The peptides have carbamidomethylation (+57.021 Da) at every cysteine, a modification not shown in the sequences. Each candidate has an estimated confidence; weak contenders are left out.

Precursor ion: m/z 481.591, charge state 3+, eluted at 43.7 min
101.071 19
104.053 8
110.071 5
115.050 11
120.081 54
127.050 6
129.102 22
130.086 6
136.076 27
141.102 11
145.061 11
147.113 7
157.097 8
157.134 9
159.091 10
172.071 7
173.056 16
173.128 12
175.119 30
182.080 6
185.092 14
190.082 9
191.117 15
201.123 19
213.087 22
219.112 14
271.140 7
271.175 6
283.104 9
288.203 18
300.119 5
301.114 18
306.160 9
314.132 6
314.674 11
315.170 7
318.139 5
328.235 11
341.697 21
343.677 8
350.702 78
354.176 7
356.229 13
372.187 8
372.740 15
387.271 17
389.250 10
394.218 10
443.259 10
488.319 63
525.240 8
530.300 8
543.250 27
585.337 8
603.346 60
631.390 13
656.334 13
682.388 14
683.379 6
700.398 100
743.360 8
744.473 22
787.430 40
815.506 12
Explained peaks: y1 (175.12), y2 (288.20), y3 (387.27), y4 (488.32), y5 (603.35), y6 (700.40), y6++ (350.70), y7 (787.43), y7++ (394.22), b2 (173.06), b3 (301.11), b4 (543.25), b5 (656.33), b6 (743.36), b6++ (372.19), y2-NH3 (271.18), y5-H2O (585.34), y6-H2O (682.39), y6-H2O++ (341.70), b3-H2O (283.10), b4-H2O (525.24), a2 (145.06), SP-CO internal (157.10), IS-CO internal (173.13), SP internal (185.09), IS internal (201.12), PD internal (213.09), SPD internal (300.12), PDT internal (314.13), K[GG]I-CO internal (328.24), K[GG]I internal (356.23), K[GG]IS internal (443.26), immonium Q (101.07)
Possible identities:
1. DGQK[GG]ISPDTVLR | 99%
Modified residues: a diglycine remnant of ubiquitin on K4; Molecular formula: C60H103N19O22; Theoretical neutral mass: 1441.7525 Da; Explained intensity: 66%; Cleavages seen: 10 of 11; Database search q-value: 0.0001; Protein match: E3 ubiquitin-protein ligase RNF213 (Rnf213, E9Q555); Position in protein: 1516-1527; Taxon: Mus musculus; Residues the ladder does not order: D1-G2

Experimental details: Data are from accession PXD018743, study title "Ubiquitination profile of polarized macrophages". The sample was taken from Mus musculus. Experimental condition: material: macrophages; treatment: lipopolysaccharide; extract: K-ε-GG ubiquitin remnant peptide enrichment. Protein digestion was performed with trypsin. The measurements used Q Exactive as the mass spectrometer and HCD for fragmentation.